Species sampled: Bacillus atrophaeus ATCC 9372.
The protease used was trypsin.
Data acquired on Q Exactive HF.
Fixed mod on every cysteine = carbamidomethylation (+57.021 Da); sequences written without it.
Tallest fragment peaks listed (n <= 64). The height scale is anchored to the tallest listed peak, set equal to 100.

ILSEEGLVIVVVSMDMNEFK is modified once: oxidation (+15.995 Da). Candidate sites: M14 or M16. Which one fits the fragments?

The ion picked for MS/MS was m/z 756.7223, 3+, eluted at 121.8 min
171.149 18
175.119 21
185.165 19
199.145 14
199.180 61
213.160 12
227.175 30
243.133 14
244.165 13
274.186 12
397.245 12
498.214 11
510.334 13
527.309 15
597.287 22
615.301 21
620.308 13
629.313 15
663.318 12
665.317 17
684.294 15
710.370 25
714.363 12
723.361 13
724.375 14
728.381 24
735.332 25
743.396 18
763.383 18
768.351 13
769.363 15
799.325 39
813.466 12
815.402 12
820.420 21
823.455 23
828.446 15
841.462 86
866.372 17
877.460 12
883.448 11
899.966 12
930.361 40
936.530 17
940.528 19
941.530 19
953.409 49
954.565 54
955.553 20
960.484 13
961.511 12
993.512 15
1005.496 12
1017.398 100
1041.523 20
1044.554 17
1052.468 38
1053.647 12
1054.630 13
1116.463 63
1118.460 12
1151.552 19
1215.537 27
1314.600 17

It is on M16, making the peptide ILSEEGLVIVVVSMDM(+15.99)NEFK. The observation of y(5) at 684.294 and y(6) at 799.325 is consistent with M16 and inconsistent with M14.

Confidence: 98%
Fragment annotation: 1017.398: y(8) | 841.462: b(8) | 1116.463: y(9) | 199.180: a(2) | 954.565: b(9) | 930.361: y(7) | 799.325: y(6) | 1052.468: y(9)-CH4SO | 227.175: b(2) | 1215.537: y(10) | 735.332: y(6)-CH4SO | 823.455: b(8)-H2O | 820.420: y(14)^2 | 185.165: LV-CO internal | 171.149: VV-CO internal | 866.372: y(7)-CH4SO | 936.530: b(9)-H2O | 1314.600: y(11) | 684.294: y(5) | 629.313: b(6) | 724.375: b(7)-H2O | 199.145: VV internal | 213.160: LV internal | 813.466: a(8)